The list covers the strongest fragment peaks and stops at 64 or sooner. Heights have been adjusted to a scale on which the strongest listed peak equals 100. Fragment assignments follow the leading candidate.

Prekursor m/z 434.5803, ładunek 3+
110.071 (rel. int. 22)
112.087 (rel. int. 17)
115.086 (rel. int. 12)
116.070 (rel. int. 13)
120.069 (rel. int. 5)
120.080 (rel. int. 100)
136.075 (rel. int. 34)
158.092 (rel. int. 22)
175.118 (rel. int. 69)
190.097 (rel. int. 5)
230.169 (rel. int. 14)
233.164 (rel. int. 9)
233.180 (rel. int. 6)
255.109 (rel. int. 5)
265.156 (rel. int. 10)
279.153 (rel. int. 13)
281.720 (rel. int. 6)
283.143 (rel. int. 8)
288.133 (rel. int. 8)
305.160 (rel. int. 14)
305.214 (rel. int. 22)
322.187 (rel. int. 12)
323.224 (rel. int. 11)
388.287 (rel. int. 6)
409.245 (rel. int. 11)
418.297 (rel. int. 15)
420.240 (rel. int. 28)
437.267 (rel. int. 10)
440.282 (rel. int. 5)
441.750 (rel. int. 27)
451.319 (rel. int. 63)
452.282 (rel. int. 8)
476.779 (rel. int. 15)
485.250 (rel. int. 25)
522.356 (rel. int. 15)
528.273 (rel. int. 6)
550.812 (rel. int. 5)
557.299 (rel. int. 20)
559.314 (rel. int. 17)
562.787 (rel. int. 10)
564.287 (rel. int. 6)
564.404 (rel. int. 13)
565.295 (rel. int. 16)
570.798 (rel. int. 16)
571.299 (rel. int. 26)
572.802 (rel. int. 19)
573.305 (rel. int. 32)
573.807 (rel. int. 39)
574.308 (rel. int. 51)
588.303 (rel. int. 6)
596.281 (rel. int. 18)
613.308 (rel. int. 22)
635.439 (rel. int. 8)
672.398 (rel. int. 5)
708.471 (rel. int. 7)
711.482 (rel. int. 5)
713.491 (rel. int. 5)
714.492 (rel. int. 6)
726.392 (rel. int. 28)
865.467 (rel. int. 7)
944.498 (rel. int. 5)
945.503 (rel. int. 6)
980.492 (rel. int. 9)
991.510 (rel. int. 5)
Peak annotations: 120.08 -> immonium F | 175.12 -> y1 | 136.08 -> immonium Y | 726.39 -> y5 | 420.24 -> b1 | 441.75 -> y6²⁺ | 485.25 -> y3 | 305.21 -> cleaved tag | 613.31 -> y4 | 158.09 -> y1-NH3 | 596.28 -> y4-NH3 | 559.31 -> b2-NH3 | 112.09 -> immonium R-NH3 | 305.16 -> y2-NH3 | 322.19 -> y2 | 409.25 -> b4²⁺ | 865.47 -> y6-NH3 | 672.40 -> b3-NH3
Call: [+304.2071]-DRLQYFR [confident, 99%]
Elemental formula: C53[13C]7H93N15[15N]2O15; Precursor error: -1.7 ppm; Explained intensity: 44%; Protein's organism: Homo sapiens; Precursor neutral mass: 1300.719 Da; Residues whose order the peaks leave open: none

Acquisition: Sample origin: Homo sapiens. The protease used was trypsin. Recorded with HCD fragmentation (instrument: Orbitrap Exploris 480).